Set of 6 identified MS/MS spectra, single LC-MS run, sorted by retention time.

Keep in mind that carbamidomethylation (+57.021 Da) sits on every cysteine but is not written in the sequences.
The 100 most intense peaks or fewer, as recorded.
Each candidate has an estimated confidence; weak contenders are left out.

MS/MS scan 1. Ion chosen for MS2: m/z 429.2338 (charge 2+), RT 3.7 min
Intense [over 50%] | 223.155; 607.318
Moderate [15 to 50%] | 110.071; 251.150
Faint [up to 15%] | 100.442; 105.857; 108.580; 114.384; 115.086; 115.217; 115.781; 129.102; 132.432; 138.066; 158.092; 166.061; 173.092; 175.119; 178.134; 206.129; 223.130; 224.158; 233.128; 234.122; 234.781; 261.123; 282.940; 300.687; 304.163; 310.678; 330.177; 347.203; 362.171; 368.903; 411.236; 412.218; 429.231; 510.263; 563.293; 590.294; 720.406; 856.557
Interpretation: HLPYTAR
Estimated probability: 98%
Monoisotopic mass: 856.4555 Da; Precursor error: -2.9 ppm; Backbone bonds with an ion: 5 of 6; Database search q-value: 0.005
Peak labels: 175.119 y1+, 347.203 y3+, 510.263 y4+, 607.318 y5+, 304.163 y5++, 720.406 y6+, 251.150 b2+, 158.092 y1-NH3+, 330.177 y3-NH3+, 590.294 y5-NH3+, 223.155 a2+, 429.231 p++, 173.092 TA internal, 233.128 PY-CO internal, 261.123 PY internal, 362.171 PYT internal, 110.071 imm H, 224.158 a2+ iso1

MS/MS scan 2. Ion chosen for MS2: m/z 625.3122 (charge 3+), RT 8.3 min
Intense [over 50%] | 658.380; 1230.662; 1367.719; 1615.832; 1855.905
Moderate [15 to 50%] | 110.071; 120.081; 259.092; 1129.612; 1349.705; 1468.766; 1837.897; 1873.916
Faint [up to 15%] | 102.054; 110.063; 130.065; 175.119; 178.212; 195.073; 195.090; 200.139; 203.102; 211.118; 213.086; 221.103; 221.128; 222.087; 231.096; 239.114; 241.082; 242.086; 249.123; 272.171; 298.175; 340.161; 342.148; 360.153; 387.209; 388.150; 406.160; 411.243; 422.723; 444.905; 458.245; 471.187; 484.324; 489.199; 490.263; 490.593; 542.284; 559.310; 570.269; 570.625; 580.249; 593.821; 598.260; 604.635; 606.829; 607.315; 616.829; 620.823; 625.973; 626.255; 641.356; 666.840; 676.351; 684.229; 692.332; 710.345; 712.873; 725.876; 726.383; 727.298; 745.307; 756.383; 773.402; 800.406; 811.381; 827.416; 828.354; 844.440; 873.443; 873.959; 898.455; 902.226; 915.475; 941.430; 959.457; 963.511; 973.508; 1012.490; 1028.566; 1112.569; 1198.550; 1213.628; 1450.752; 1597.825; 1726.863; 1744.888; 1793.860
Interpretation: EEFTHTTLAADVMRPR
Estimated probability: 99%
Monoisotopic mass: 1872.9152 Da; Precursor error: -0.2 ppm; Backbone bonds with an ion: 14 of 15; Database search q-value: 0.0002
Peak labels: 175.119 y1+, 272.171 y2+, 559.310 y4+, 658.380 y5+, 773.402 y6+, 387.209 y6++, 844.440 y7+, 422.723 y7++, 915.475 y8+, 458.245 y8++, 1028.566 y9+, 1129.612 y10+, 1230.662 y11+, 1367.719 y12+, 1468.766 y13+, 490.263 y13+++, 1615.832 y14+, 1744.888 y15+, 259.092 b2+, 406.160 b3+, 745.307 b6+, 411.243 y3-NH3+, 542.284 y4-NH3+, 641.356 y5-NH3+, 756.383 y6-NH3+, 827.416 y7-NH3+, 898.455 y8-NH3+, 1213.628 y11-NH3+, 606.829 y11-H2O++, 607.315 y11-NH3++, 1349.705 y12-H2O+, 1450.752 y13-H2O+, 725.876 y13-H2O++, 1597.825 y14-H2O+, 1726.863 y15-H2O+, 241.082 b2-H2O+, 388.150 b3-H2O+, 489.199 b4-H2O+, 727.298 b6-H2O+, 828.354 b7-H2O+, 941.430 b8-H2O+, 1198.550 b11-H2O+, 102.054 a1+, 231.096 a2+, 1873.916 p+, 203.102 TT internal, 211.118 TH-CO internal, 221.103 TH-H2O internal, 221.128 FT-CO internal, 239.114 TH internal, 249.123 FT internal, 340.161 THT internal, 110.071 imm H, 120.081 imm F, 242.086 b2-H2O+ iso1, 490.593 y13+++ iso1, 726.383 y13-H2O++ iso1

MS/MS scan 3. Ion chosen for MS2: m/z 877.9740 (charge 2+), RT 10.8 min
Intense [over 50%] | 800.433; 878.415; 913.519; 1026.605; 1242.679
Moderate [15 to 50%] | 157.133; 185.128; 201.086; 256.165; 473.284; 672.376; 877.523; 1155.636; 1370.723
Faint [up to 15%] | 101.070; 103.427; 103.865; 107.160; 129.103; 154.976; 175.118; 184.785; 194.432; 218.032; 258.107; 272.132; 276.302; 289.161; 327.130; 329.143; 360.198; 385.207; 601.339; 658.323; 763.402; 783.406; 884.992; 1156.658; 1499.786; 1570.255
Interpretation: ALAEQSEIIQAQLANR
Estimated probability: 99%
Monoisotopic mass: 1753.9323 Da; Precursor error: +0.7 ppm; Backbone bonds with an ion: 14 of 15; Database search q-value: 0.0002
Peak labels: 175.118 y1+, 289.161 y2+, 360.198 y3+, 473.284 y4+, 601.339 y5+, 672.376 y6+, 800.433 y7+, 913.519 y8+, 1026.605 y9+, 1155.636 y10+, 1242.679 y11+, 1370.723 y12+, 1499.786 y13+, 185.128 b2+, 256.165 b3+, 385.207 b4+, 272.132 y2-NH3+, 783.406 y7-NH3+, 157.133 a2+, 201.086 AE internal, 258.107 EQ internal, 329.143 AEQ internal, 101.070 imm Q

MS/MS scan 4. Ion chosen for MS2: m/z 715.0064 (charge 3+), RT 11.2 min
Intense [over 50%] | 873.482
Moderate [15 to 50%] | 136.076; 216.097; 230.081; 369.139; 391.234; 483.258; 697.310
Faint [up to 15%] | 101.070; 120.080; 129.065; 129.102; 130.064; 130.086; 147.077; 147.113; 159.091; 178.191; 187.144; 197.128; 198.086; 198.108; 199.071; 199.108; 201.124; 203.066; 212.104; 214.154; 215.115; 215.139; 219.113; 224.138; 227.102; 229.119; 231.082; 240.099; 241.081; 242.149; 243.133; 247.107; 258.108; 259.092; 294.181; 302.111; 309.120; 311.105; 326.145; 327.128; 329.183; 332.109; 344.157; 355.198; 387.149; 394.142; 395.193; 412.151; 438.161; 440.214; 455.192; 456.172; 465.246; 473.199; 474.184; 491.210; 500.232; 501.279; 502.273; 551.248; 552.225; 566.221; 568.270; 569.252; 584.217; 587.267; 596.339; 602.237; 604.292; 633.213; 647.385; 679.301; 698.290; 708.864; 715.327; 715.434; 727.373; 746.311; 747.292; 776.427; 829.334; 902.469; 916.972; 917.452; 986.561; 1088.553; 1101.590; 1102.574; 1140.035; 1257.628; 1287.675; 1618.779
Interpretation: YM(ox)TISDEWDIPEKQPFK
Estimated probability: 99%
Monoisotopic mass: 2141.9980 Da; Precursor error: -0.3 ppm; Backbone bonds with an ion: 13 of 16; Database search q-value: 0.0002
Peak labels: 147.113 y1+, 294.181 y2+, 391.234 y3+, 647.385 y5+, 776.427 y6+, 873.482 y7+, 986.561 y8+, 1101.590 y9+, 1287.675 y10+, 708.864 y11++, 1618.779 y13+, 916.972 y15++, 311.105 b2+, 412.151 b3+, 129.102 y1-H2O+, 130.086 y1-NH3+, 501.279 y4-H2O+, 502.273 y4-NH3+, 247.107 b2-CH4SO+, 394.142 b3-H2O+, 332.109 SDE internal, 355.198 PEK internal, 483.258 PEKQ internal, 727.373 PEKQPF internal, 101.070 imm Q, 120.080 imm F, 136.076 imm Y, 159.091 imm W

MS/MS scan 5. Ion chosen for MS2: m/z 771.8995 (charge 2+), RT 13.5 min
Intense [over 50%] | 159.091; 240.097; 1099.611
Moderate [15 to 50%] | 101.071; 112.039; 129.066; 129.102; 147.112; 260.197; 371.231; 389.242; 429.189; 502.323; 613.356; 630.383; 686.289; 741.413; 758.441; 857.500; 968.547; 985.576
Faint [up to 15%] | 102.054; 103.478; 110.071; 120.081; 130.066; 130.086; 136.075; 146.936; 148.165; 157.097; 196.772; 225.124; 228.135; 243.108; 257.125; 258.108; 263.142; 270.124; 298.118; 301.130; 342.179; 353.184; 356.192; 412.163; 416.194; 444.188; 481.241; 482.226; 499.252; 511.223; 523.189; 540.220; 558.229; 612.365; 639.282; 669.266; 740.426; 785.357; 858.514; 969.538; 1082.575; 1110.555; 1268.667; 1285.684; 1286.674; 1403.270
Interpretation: (ac)-SQWNQVQQLEIK
Estimated probability: 99%
Monoisotopic mass: 1541.7838 Da; Precursor error: +0.4 ppm; Backbone bonds with an ion: 10 of 11; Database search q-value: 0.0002
Peak labels: 147.112 y1+, 260.197 y2+, 389.242 y3+, 502.323 y4+, 630.383 y5+, 758.441 y6+, 857.500 y7+, 985.576 y8+, 1099.611 y9+, 1285.684 y10+, 258.108 b2+, 444.188 b3+, 558.229 b4+, 686.289 b5+, 785.357 b6+, 129.102 y1-H2O+, 130.086 y1-NH3+, 371.231 y3-H2O+, 612.365 y5-H2O+, 613.356 y5-NH3+, 740.426 y6-H2O+, 741.413 y6-NH3+, 968.547 y8-NH3+, 1082.575 y9-NH3+, 1268.667 y10-NH3+, 240.097 b2-H2O+, 540.220 b4-H2O+, 669.266 b5-NH3+, 102.054 a1+, 416.194 a3+, 228.135 QV internal, 243.108 NQ internal, 257.125 QQ internal, 301.130 WN internal, 342.179 NQV internal, 356.192 QVQ internal, 429.189 QWN internal, 499.252 QQLE internal, 101.071 imm Q, 159.091 imm W

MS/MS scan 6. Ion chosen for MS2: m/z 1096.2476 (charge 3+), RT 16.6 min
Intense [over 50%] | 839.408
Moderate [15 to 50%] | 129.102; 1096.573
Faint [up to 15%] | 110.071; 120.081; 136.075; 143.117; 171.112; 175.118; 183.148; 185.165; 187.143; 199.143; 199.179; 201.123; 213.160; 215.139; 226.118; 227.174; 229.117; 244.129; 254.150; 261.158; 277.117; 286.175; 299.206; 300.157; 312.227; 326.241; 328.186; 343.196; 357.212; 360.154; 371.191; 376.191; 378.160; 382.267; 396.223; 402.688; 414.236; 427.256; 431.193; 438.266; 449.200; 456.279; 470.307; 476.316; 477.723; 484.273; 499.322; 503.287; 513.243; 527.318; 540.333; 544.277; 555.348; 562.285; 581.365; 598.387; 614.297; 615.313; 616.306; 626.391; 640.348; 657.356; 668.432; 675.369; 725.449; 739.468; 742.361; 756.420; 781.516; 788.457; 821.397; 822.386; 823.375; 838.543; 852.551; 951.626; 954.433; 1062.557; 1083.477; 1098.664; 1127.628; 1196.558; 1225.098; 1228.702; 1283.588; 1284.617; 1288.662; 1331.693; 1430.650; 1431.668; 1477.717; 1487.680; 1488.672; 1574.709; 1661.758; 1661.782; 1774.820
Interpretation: AVKDLVVLLFETALLSSGFSLEDPQTHSNR
Estimated probability: 99%
Monoisotopic mass: 3285.7245 Da; Precursor error: -1.1 ppm; Backbone bonds with an ion: 23 of 29; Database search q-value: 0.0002
Peak labels: 175.118 y1+, 376.191 y3+, 513.243 y4+, 614.297 y5+, 742.361 y6+, 839.408 y7+, 954.433 y8+, 477.723 y8++, 1083.477 y9+, 1196.558 y10+, 1283.588 y11+, 1430.650 y12+, 1487.680 y13+, 1574.709 y14+, 1661.758 y15+, 1774.820 y16+, 1225.098 y22++, 171.112 b2+, 299.206 b3+, 414.236 b4+, 527.318 b5+, 626.391 b6+, 725.449 b7+, 838.543 b8+, 951.626 b9+, 476.316 b9++, 821.397 y7-H2O+, 822.386 y7-NH3+, 396.223 b4-H2O+, 143.117 a2+, 499.322 a5+, 598.387 a6+, 185.165 LV-CO internal, 199.143 VV internal, 199.179 LL-CO internal, 201.123 LS internal, 213.160 LV internal, 226.118 PQ internal, 227.174 LL internal, 229.117 DL internal, 244.129 KD internal, 261.158 LF internal, 277.117 FE internal, 286.175 TAL internal, 312.227 LVV internal, 326.241 VLL internal, 328.186 DLV internal, 343.196 VKD internal, 357.212 KDL internal, 427.256 DLVV internal, 449.200 FETA internal, 456.279 VKDL internal, 503.287 LLFE internal, 110.071 imm H, 120.081 imm F, 1488.672 y13+ iso1

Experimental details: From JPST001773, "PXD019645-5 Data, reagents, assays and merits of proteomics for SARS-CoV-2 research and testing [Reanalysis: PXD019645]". Cell lysate digested and fractionated offline (about 48 fractions); fractions analysed by LC-MS/MS on an Orbitrap Fusion Lumos, processed with MaxQuant. The proteins underwent trypsin digestion. Mass spectrometer: Orbitrap Fusion Lumos.